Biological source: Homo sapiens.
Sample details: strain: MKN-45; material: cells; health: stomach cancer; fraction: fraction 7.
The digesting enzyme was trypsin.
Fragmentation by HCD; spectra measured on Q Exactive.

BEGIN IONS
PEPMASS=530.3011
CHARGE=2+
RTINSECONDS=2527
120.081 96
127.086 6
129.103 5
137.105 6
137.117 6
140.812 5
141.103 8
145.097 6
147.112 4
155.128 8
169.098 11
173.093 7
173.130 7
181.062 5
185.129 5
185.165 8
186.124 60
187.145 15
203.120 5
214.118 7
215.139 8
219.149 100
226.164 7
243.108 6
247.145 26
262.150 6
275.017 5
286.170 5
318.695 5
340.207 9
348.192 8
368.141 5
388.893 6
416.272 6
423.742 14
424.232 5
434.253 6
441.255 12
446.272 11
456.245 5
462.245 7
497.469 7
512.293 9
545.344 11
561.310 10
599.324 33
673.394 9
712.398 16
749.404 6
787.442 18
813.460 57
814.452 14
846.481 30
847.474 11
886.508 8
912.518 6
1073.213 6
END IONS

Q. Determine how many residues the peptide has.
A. 10 residues in total.

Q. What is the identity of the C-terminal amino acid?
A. Lysine (K).

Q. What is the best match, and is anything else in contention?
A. FVTLSATNAK[Label:13C(6)15N(2)] - 99%

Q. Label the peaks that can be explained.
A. {"155.128": "y1", "226.164": "y2", "340.207": "y3", "441.255": "y4", "512.293": "y5", "599.324": "y6", "813.460": "y8", "912.518": "y9", "247.145": "b2", "348.192": "b3", "137.117": "y1-H2O", "424.232": "y4-NH3", "219.149": "a2", "145.097": "internal AT-CO", "173.093": "internal AT", "187.145": "internal TL-CO", "215.139": "internal TL", "120.081": "immonium F"}

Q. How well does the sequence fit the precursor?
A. Using the theoretical m/z of 530.2999, one obtains an error of +2.3 ppm.

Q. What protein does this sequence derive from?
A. ATPase WRNIP1 (WRNIP1, Q96S55), residues 292 to 301.

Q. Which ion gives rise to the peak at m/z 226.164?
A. Ion: y2. m/z: 226.164. Corresponds to the last 2 residues (AK), charge 1+.

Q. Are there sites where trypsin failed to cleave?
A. It has none.